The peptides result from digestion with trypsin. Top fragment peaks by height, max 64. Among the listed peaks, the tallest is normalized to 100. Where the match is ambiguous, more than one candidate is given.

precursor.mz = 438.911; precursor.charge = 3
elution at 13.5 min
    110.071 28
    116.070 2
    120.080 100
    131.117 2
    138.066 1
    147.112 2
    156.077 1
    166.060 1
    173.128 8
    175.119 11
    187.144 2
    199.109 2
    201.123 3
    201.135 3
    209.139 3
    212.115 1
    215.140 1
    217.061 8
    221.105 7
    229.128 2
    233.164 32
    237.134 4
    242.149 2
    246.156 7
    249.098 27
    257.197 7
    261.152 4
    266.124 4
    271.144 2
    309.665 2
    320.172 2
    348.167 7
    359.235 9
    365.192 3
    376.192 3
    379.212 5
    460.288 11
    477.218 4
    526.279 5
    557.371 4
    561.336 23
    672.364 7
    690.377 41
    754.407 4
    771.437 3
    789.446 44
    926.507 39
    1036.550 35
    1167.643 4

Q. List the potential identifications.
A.
#1 FIQHVETTLAR 0.99

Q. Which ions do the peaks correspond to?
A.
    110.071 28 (immonium H)
    116.070 2 (?)
    120.080 100 (immonium F)
    131.117 2 (?)
    138.066 1 (?)
    147.112 2 (?)
    156.077 1 (?)
    166.060 1 (?)
    173.128 8 (?)
    175.119 11 (y1)
    187.144 2 (internal-TL-CO)
    199.109 2 (?)
    201.123 3 (?)
    201.135 3 (?)
    209.139 3 (internal-HV-CO)
    212.115 1 (?)
    215.140 1 (internal-TL)
    217.061 8 (?)
    221.105 7 (?)
    229.128 2 (y2-NH3)
    233.164 32 (a2)
    237.134 4 (internal-HV)
    242.149 2 (internal-IQ)
    246.156 7 (y2)
    249.098 27 (?)
    257.197 7 (?)
    261.152 4 (?)
    266.124 4 (internal-QH)
    271.144 2 (?)
    309.665 2 (?)
    320.172 2 (?)
    348.167 7 (?)
    359.235 9 (?)
    365.192 3 (internal-QHV)
    376.192 3 (?)
    379.212 5 (internal-IQH)
    460.288 11 (y4)
    477.218 4 (?)
    526.279 5 (b4)
    557.371 4 (?)
    561.336 23 (y5)
    672.364 7 (y6-H2O)
    690.377 41 (y6)
    754.407 4 (?)
    771.437 3 (y7-H2O)
    789.446 44 (y7)
    926.507 39 (y8)
    1036.550 35 (y9-H2O)
    1167.643 4 (y10)

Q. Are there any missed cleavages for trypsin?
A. Count: 0.

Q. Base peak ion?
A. m/z 120.080 corresponds to immonium F, i.e. the immonium ion of phenylalanine.

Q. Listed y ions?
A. y1, y2, y4, y5, y6, y7, y8 and y10.